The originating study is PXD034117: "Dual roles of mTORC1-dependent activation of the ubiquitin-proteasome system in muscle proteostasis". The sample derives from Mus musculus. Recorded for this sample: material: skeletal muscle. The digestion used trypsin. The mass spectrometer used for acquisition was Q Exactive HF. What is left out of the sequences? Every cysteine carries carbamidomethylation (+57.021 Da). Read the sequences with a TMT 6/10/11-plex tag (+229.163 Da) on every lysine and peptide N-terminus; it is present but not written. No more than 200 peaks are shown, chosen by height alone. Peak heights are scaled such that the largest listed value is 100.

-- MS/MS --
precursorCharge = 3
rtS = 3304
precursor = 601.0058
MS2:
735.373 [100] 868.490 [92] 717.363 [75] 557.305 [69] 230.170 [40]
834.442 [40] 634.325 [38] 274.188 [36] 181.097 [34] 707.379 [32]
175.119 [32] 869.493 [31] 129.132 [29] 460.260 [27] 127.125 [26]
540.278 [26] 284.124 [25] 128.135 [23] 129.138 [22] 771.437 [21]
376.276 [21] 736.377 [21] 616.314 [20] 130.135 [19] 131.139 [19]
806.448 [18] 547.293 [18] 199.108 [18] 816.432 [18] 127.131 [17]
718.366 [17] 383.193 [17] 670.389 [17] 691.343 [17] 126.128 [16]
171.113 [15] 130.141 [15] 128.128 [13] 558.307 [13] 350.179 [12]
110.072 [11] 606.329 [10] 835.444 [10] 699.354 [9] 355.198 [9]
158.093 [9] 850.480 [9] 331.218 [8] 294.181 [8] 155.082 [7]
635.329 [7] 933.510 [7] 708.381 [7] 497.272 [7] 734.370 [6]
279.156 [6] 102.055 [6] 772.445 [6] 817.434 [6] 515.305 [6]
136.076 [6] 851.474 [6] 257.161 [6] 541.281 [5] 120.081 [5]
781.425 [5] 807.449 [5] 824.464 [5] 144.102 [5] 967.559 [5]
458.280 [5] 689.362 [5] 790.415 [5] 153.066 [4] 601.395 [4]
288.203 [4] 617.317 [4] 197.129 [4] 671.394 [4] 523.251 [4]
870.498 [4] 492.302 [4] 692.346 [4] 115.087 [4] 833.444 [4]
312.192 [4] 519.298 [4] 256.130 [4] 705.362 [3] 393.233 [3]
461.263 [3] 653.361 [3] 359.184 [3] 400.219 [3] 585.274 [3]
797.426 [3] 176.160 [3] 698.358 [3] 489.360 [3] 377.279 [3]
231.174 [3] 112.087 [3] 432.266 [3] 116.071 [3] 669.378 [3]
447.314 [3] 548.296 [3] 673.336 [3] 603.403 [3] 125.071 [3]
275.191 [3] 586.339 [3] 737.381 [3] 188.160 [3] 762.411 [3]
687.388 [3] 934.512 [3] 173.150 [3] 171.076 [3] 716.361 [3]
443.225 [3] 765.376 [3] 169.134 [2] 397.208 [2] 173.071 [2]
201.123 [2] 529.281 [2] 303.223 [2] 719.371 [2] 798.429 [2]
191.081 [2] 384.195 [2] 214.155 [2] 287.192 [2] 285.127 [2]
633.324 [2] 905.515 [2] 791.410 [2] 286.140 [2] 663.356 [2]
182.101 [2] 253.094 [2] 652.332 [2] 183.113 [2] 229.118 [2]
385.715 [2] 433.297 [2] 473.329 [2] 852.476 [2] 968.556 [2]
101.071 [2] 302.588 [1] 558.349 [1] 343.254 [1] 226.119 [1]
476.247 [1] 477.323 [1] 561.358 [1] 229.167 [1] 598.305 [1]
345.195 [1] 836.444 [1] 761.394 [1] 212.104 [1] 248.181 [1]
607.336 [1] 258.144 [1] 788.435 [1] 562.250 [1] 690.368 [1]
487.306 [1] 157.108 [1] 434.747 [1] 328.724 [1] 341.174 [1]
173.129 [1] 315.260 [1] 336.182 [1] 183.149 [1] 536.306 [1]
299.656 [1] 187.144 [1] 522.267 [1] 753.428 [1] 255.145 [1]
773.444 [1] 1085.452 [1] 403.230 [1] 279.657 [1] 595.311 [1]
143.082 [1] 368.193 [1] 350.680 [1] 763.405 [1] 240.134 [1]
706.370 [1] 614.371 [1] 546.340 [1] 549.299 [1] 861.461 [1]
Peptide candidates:
  TESSTVVPTLPGEVR (99%)
Modified residues: only the fixed ones; Calculated monoisotopic mass: 1799.9832 Da; Explained intensity: 80%; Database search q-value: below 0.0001; Protein: Ceruloplasmin (Cp, Q61147); Residues: 836-850; Organism: Mus musculus; Neutral mass: 1799.996 Da; Order not fixed by the main ion series: P11-G12
Interpreted peaks:
102.06,Imm-E
112.09,Imm-R-NH3
126.13,reporter
127.13,reporter
127.13,reporter
128.13,reporter
128.14,reporter
129.13,reporter
129.14,reporter
130.14,reporter
130.14,reporter
131.14,reporter
155.08,internal PG
157.11,y1-H2O
158.09,y1-NH3
169.13,internal VP-CO
171.11,internal PT-CO
173.13,internal TV-CO
175.12,y1
181.10,internal PT-H2O
182.10,internal PT-H2O 13C
183.11,internal TV-H2O
197.13,internal VP
199.11,internal PT
201.12,internal TV
229.12,internal EV
230.17,whole tag
231.17,whole tag 13C
257.16,y2-NH3
274.19,y2
275.19,y2 13C
279.16,y5²⁺
279.66,y5²⁺ 13C
284.12,internal PGE
285.13,internal PGE 13C
286.14,internal GEV
294.18,internal PTL-H2O
303.22,a1
312.19,internal PTL
331.22,b1
383.19,internal PGEV
384.20,internal PGEV 13C
397.21,internal LPGE
403.23,y3
432.27,a2
434.75,y8²⁺
443.23,y4-NH3
460.26,b2
461.26,b2 13C
519.30,a3
529.28,b3-H2O
540.28,y5-NH3
541.28,y5-NH3 13C
547.29,b3
548.30,b3 13C
549.30,b3 13C2
557.31,y5
558.31,y5 13C
595.31,internal PTLPGE
606.33,a4
607.34,a4 13C
616.31,b4-H2O
617.32,b4-H2O 13C
634.33,b4
635.33,b4 13C
653.36,y6-NH3
670.39,y6
671.39,y6 13C
707.38,a5
708.38,a5 13C
717.36,b5-H2O
718.37,b5-H2O 13C
719.37,b5-H2O 13C2
735.37,b5
736.38,b5 13C
737.38,b5 13C2
753.43,y7-H2O
771.44,y7
772.45,y7 13C
773.44,y7 13C2
806.45,a6
807.45,a6 13C
816.43,b6-H2O
817.43,b6-H2O 13C
834.44,b6
835.44,b6 13C
836.44,b6 13C2
850.48,y8-H2O
868.49,y8
869.49,y8 13C
870.50,y8 13C2
905.52,a7
933.51,b7
934.51,b7 13C
967.56,y9
968.56,y9 13C